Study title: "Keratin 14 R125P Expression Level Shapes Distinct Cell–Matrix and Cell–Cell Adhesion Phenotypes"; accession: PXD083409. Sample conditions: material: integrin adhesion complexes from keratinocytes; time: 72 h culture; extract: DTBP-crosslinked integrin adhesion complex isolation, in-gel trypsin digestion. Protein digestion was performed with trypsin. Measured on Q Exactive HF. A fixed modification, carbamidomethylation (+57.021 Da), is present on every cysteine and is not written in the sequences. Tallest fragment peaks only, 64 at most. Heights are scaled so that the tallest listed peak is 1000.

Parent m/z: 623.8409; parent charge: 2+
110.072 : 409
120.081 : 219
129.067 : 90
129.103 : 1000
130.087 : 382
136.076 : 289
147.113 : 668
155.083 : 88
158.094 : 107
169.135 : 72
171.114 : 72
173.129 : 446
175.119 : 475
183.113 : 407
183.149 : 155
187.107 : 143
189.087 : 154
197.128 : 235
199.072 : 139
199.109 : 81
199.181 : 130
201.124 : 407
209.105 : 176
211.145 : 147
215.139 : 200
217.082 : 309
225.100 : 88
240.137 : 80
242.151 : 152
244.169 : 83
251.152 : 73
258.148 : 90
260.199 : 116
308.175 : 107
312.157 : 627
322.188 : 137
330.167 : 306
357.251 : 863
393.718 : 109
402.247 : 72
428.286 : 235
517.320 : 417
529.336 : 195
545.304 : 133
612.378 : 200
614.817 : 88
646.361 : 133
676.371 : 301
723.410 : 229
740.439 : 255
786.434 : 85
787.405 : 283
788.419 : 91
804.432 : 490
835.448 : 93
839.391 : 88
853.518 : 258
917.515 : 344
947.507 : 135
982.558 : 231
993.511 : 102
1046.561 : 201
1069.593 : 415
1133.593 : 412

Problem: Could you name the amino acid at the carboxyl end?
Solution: Lysine (K)

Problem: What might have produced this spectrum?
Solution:
1. ISEIQM[Oxidation]TAPLK: 0.99

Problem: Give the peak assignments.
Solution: 147.113: y1 +K | 260.199: y2 +L | 357.251: y3 +P | 428.286: y4 +A | 529.336: y5 +T | 676.371: y6 +M[Oxidation] | 804.432: y7 +Q | 917.515: y8 +I | 1046.561: y9 +E | 1133.593: y10 +S | 201.124: b2 +IS | 330.167: b3 +E | 129.103: y1-H2O | 130.087: y1-NH3 | 612.378: y6-CH4SO | 787.405: y7-NH3 | 393.718: y7-H2O(2+) | 853.518: y8-CH4SO | 982.558: y9-CH4SO | 1069.593: y10-CH4SO | 183.113: b2-H2O | 312.157: b3-H2O | 173.129: a2 | 183.149: int(PL-CO) | 189.087: int(SE-CO) | 199.072: int(SE-H2O) | 211.145: int(PL) | 217.082: int(SE) | 242.151: int(IQ)